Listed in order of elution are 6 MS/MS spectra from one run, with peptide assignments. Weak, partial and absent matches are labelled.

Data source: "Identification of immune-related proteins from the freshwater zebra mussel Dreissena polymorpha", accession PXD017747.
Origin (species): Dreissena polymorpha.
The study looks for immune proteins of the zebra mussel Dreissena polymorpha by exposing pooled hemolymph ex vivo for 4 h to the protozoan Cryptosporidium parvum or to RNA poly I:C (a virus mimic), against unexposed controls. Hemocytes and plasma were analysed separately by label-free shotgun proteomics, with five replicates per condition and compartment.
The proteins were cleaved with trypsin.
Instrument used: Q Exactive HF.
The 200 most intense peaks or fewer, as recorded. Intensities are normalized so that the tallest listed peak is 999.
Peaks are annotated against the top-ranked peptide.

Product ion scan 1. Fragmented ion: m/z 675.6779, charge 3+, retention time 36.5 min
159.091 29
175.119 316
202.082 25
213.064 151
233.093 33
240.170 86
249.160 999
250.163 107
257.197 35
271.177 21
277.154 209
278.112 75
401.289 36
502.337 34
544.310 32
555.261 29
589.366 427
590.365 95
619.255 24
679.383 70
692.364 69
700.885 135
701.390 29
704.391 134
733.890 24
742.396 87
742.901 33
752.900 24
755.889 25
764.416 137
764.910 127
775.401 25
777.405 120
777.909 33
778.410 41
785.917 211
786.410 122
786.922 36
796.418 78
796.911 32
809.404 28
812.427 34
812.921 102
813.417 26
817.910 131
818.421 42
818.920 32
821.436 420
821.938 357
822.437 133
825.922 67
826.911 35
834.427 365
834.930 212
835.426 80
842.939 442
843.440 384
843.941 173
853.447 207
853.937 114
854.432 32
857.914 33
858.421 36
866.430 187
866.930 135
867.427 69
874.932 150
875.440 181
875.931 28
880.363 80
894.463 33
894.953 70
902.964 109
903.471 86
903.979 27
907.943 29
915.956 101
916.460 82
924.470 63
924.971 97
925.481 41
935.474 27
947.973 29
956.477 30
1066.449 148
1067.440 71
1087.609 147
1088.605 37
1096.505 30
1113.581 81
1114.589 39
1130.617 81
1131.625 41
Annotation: no ion series assigned
Call: no confident match

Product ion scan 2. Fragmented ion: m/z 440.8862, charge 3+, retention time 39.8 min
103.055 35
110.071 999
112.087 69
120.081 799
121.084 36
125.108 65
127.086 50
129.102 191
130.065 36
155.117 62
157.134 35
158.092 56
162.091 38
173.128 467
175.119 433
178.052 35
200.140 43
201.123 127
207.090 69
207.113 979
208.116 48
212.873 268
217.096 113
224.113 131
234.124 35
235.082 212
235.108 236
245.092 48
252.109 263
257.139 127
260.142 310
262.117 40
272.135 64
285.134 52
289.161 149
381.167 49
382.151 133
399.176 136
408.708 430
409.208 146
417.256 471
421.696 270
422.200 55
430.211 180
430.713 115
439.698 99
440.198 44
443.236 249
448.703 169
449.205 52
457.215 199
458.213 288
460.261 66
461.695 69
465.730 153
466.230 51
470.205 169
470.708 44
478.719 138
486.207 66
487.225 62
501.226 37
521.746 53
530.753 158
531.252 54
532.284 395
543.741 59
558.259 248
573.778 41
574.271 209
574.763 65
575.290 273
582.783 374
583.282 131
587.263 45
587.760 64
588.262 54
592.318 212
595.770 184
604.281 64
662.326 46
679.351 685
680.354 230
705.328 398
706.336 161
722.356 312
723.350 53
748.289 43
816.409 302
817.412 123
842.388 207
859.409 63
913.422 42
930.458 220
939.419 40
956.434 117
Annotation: no ion series assigned
Call: unknown

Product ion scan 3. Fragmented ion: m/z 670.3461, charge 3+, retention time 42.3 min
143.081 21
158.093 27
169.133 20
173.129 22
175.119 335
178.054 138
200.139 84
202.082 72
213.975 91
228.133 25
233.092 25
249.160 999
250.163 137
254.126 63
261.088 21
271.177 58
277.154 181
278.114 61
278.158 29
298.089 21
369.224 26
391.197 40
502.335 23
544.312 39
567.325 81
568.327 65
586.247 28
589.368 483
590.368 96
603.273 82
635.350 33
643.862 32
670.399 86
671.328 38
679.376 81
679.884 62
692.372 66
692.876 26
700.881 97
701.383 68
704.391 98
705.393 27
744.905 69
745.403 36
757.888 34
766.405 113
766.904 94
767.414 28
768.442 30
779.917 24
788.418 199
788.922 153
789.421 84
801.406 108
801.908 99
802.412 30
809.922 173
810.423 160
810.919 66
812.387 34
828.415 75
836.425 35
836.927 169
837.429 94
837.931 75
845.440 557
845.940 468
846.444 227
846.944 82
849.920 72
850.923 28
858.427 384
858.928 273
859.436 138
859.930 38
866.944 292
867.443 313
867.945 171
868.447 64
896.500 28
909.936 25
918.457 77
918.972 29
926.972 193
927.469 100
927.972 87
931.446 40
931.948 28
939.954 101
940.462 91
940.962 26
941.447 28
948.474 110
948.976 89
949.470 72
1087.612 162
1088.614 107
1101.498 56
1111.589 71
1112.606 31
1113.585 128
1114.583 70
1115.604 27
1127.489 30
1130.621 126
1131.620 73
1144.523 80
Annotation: y1 +R = 175.119; y4 +TLI = 502.335; y5 +S = 589.368; y6 +D = 704.391; y10 = 1130.621; y11++ +R = 643.862; y12++ +N = 700.881; y13++ +M = 766.405; y14++ +S = 809.922; y15++ +N = 866.944; y16++ +Y = 948.474; b2 +LY = 277.154; b3 +N = 391.197; y1-NH3 = 158.093; y2-NH3 = 271.177; y10-H2O = 1112.606; y10-NH3 = 1113.585; y11-NH3++ = 635.350; y12-NH3++ = 692.372; y13-NH3++ = 757.888; y14-NH3++ = 801.406; y15-NH3++ = 858.427; y16-NH3++ = 939.954; a2 = 249.160; internal-NS = 202.082; internal-YN = 278.114; a2 isotope = 250.163; b2 isotope = 278.158; y5 isotope = 590.368; y12-NH3++ isotope = 692.876; y12++ isotope = 701.383; y6 isotope = 705.393; y13++ isotope = 766.904; y14-NH3++ isotope = 801.908; y14-NH3++ 2nd isotope = 802.412; y14++ isotope = 810.423; y14++ 2nd isotope = 810.919; y15-NH3++ isotope = 858.928; y15-NH3++ 2nd isotope = 859.436; y15-NH3++ 3rd isotope = 859.930; y15++ isotope = 867.443; y15++ 2nd isotope = 867.945; y15++ 3rd isotope = 868.447; y16-NH3++ isotope = 940.462; y16-NH3++ 2nd isotope = 940.962; y16++ isotope = 948.976; y16++ 2nd isotope = 949.470; y10-NH3 isotope = 1114.583; y10 isotope = 1131.620
Call: LYNSMNRPGTK(+43.01)DSTLIR
Est. probability: 0.85

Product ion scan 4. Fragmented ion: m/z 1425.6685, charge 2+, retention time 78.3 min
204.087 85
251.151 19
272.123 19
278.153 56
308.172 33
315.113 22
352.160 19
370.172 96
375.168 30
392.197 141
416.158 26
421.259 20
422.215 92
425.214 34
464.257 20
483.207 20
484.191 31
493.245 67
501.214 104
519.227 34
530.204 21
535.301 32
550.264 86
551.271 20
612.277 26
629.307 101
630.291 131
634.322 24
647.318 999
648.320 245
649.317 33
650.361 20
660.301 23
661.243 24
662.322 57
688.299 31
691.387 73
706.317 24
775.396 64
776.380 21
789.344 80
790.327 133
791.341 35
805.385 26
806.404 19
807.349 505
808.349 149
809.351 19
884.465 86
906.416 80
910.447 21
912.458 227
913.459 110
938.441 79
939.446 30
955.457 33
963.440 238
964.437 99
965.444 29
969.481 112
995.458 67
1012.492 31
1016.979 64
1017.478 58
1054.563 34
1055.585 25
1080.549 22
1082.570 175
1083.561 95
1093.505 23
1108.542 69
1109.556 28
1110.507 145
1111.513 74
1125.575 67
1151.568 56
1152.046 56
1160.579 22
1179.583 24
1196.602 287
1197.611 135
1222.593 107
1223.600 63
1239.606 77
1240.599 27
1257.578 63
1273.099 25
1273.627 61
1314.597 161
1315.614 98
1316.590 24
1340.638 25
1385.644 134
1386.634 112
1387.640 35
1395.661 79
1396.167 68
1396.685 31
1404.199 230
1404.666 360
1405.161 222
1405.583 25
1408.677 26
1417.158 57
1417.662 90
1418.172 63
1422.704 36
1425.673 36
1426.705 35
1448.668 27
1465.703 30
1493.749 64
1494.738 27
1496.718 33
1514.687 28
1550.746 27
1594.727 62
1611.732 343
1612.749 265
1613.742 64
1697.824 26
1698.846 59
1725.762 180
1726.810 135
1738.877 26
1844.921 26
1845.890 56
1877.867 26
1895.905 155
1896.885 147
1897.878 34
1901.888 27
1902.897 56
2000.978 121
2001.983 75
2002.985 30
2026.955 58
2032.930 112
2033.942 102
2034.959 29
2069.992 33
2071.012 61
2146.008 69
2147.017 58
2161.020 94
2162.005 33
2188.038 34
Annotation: y2 +MK = 278.153; y3 +N = 392.197; y4 +T = 493.245; y5 +G = 550.264; y6 +P = 647.318; y7 +C(+57.02) = 807.349; y8 +V = 906.416; y9 +G = 963.440; y10 +F = 1110.507; y11 +F = 1257.578; y12 +G = 1314.597; y13 +A = 1385.644; y14 +E = 1514.687; y15 +P = 1611.732; y16 +N = 1725.762; y18 +GI = 1895.905; y19 +H = 2032.930; y19++ = 1016.979; y20 +L = 2146.008; y22++ +GV = 1151.568; b8 = 955.457; b9 +G = 1012.492; b10 +I = 1125.575; b11 +N = 1239.606; b13 +PE = 1465.703; y3-NH3 = 375.168; y6-H2O = 629.307; y6-NH3 = 630.291; y7-H2O = 789.344; y7-NH3 = 790.327; y15-NH3 = 1594.727; y18-H2O = 1877.867; b6-NH3 = 688.299; b8-NH3 = 938.441; b9-NH3 = 995.458; b10-NH3 = 1108.542; b11-NH3 = 1222.593; b13-NH3 = 1448.668; b19-NH3 = 2026.955; b20-H2O++ = 1093.505; parent-NH3++ = 1417.158; parent++ = 1425.673; internal-LH = 251.151; internal-DGV = 272.123; internal-LHG = 308.172; internal-C(+57.02)PG = 315.113; internal-PGTN = 370.172; internal-C(+57.02)PGT = 416.158; internal-LHGI = 421.259; internal-HGIN = 422.215; internal-PGTNM = 501.214; y5 isotope = 551.271; y6 isotope = 648.320; y7 isotope = 808.349; y7 2nd isotope = 809.351; b8-NH3 isotope = 939.446; y9 isotope = 964.437; y9 2nd isotope = 965.444; y19++ isotope = 1017.478; y10 isotope = 1111.513; b11-NH3 isotope = 1223.600; b11 isotope = 1240.599; parent-NH3++ isotope = 1417.662; parent-NH3++ 2nd isotope = 1418.172; y15 isotope = 1612.749; y15 2nd isotope = 1613.742; y19 isotope = 2033.942; y19 2nd isotope = 2034.959; y20 isotope = 2147.017
Call: FDK(+43.01)DGVLHGINPEAGFFGVC(+57.02)PGTNMK
Est. probability: 0.90

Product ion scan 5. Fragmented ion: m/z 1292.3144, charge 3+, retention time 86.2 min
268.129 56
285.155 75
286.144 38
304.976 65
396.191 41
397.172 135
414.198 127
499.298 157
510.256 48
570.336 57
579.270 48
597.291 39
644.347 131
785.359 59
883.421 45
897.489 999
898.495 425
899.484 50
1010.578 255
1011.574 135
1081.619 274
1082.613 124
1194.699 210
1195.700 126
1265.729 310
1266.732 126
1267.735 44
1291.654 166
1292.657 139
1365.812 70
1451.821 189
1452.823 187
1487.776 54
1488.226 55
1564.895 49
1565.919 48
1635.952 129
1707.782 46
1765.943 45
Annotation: y6 = 644.347; y9 +PGV = 897.489; y10 +L = 1010.578; y11 +A = 1081.619; y12 +L = 1194.699; y13 +A = 1265.729; y15 +SV = 1451.821; y17 +AL = 1635.952; b3 +QGV = 285.155; b4 +E = 414.198; b3-NH3 = 268.129; b4-H2O = 396.191; b4-NH3 = 397.172; b5-NH3 = 510.256; b6-NH3 = 597.291; y9 isotope = 898.495; y10 isotope = 1011.574; y11 isotope = 1082.613; y12 isotope = 1195.700; y13 isotope = 1266.732; y13 2nd isotope = 1267.735; y15 isotope = 1452.823
Call: QGVELSMGVAAIN(+0.98)DAVDADDHEALSVALALPGVGAQNVR via the M+1 peak
Est. probability: 0.75
Other contenders: QGVELSMGVAAINDAVDADDHEALSVALALPGVGAQNVR via the M+2 peak, 0.15
A deamidated peptide is hard to tell from a heavier isotope of the unmodified one.

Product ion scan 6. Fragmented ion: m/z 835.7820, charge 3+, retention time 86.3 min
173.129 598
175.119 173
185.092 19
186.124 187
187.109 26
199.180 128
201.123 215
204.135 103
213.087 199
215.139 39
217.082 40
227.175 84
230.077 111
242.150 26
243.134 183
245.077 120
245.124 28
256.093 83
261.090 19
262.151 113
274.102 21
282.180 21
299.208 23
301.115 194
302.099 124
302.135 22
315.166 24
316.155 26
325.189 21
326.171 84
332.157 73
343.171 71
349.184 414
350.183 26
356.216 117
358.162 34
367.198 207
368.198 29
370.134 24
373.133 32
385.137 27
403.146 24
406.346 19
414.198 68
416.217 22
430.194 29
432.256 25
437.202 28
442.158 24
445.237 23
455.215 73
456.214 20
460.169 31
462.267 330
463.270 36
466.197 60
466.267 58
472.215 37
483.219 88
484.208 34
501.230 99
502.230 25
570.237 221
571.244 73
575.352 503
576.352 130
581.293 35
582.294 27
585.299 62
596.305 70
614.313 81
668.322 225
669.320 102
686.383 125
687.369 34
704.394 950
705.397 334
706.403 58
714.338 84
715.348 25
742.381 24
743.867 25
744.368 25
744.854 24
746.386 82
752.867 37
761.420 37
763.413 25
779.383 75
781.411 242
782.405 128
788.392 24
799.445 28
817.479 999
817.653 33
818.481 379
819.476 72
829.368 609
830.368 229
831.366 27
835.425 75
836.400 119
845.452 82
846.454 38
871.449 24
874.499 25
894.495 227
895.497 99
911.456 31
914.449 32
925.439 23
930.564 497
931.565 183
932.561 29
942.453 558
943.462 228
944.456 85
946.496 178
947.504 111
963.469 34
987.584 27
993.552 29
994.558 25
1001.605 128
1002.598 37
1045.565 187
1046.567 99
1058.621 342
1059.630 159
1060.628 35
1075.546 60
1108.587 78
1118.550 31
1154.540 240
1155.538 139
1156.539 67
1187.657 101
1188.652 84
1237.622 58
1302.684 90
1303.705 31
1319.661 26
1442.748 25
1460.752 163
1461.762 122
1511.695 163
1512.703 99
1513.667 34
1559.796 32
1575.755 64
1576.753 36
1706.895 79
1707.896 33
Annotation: y1 +R = 175.119; y2 +S = 262.151; y3 +S = 349.184; y4 +L = 462.267; y5 +I = 575.352; y6 +E = 704.394; y7 +I = 817.479; y8 +L = 930.564; y9 +A = 1001.605; y10 +G = 1058.621; y11 +E = 1187.657; y12 +D = 1302.684; y14 +GT = 1460.752; y16 +FV = 1706.895; b2 +SI = 201.123; b3 +N = 315.166; b4 +D = 430.194; b5 +A = 501.230; b6 +I = 614.313; b8 +K(+57.02)F = 946.496; b9 +V = 1045.565; b14++ = 752.867; b15 +A = 1575.755; b15++ = 788.392; y2-NH3 = 245.124; y3-NH3 = 332.157; y4-NH3 = 445.237; y6-H2O = 686.383; y6-NH3 = 687.369; y14-H2O = 1442.748; b5-H2O = 483.219; b5-NH3 = 484.208; b6-H2O = 596.305; b7-H2O = 781.411; b14-H2O++ = 743.867; b15-H2O++ = 779.383; a2 = 173.129; internal-LI-CO = 199.180; internal-IE-CO = 215.139; internal-TD = 217.082; internal-LI = 227.175; internal-ND = 230.077; internal-GAL = 242.150; internal-IE = 243.134; internal-DE = 245.077; internal-GTD-H2O = 256.093; internal-GTD = 274.102; internal-IK(+57.02) = 299.208; internal-NDA = 301.115; internal-DEG = 302.099; internal-LIE = 356.216; internal-DEGA = 373.133; internal-GTDE = 403.146; internal-INDA = 414.198; y4 isotope = 463.270; b5 isotope = 502.230; y5 isotope = 576.352; y6 isotope = 705.397; y6 2nd isotope = 706.403; b14-H2O++ isotope = 744.368; y7 isotope = 818.481; y8 isotope = 931.565; y8 2nd isotope = 932.561; b8 isotope = 947.504; b9 isotope = 1046.567; y10 isotope = 1059.630; y10 2nd isotope = 1060.628; y11 isotope = 1188.652; y14 isotope = 1461.762; b15 isotope = 1576.753; y16 isotope = 1707.896
Call: SINDAIK(+57.02)FVGTDEGALIEILSSR
Est. probability: 0.90